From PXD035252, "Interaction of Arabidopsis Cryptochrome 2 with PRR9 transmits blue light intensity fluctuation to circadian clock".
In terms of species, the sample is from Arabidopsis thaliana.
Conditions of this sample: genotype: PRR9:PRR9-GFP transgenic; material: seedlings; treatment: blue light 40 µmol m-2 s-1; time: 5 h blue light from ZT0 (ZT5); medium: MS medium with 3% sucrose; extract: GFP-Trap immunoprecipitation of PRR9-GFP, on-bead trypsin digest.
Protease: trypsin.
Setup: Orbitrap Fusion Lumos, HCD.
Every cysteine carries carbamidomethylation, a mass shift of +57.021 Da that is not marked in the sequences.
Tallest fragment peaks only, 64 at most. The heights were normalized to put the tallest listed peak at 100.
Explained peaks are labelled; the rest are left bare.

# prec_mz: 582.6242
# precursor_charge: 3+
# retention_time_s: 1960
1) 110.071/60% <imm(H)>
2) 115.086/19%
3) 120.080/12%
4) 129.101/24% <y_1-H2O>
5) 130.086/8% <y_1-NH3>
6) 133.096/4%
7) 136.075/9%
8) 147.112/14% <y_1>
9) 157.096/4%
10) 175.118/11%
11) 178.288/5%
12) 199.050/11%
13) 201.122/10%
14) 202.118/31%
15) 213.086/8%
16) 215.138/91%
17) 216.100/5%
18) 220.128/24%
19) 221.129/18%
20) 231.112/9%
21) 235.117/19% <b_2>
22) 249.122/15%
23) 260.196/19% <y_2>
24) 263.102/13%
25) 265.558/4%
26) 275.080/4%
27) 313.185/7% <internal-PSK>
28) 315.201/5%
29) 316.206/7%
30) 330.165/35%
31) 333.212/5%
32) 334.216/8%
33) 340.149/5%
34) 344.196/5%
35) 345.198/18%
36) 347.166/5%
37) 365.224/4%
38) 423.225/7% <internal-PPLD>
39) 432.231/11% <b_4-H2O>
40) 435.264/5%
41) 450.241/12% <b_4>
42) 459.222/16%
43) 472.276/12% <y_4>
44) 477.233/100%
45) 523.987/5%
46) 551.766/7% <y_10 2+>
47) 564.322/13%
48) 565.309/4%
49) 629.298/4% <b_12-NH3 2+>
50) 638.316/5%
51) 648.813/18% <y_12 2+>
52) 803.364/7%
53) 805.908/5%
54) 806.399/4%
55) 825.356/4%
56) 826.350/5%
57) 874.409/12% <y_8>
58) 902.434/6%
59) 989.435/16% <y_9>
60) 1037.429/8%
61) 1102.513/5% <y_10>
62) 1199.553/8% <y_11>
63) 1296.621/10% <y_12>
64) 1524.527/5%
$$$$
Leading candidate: HPSKPPLDGACNPDLK (99%)
Elemental formula: C75H120N22O24S | Backbone bonds with an ion: 9 of 15 | Protein match: Histone-binding protein MSI1 (MSI1, O22467) | Protein positions: 158-173 | Taxon: Arabidopsis thaliana | Measured neutral mass: 1744.851 Da | Stretches of unproven order: H1-P2, S3-K4, G9-N12, P13-D14